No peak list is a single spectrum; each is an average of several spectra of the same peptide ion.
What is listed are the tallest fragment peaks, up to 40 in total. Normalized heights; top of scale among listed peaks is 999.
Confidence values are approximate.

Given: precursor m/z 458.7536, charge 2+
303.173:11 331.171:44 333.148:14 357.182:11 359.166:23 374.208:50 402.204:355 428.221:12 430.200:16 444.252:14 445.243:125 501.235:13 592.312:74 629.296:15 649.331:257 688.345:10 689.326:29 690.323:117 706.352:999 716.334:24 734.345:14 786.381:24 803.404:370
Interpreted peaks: 303.173 y2+ | 333.148 internal GGFA | 357.182 y3-NH3+ | 359.166 internal PGGF | 374.208 y3+ | 402.204 y8++ | 428.221 y4-NH3+ | 430.200 internal PGGFA | 445.243 y4+ | 501.235 internal PGGFAA | 592.312 y5+ | 649.331 y6+ | 689.326 y7-NH3+ | 706.352 y7+ | 786.381 y8-NH3+ | 803.404 y8+
Call: LPGGFAAQR
How sure: 99%
Molecular formula: C41H65N13O11
Intensity explained: 91%
Stretches of unproven order: Q8-R9

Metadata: Organism(s): Zea mays. Peptide fragmentation: CID.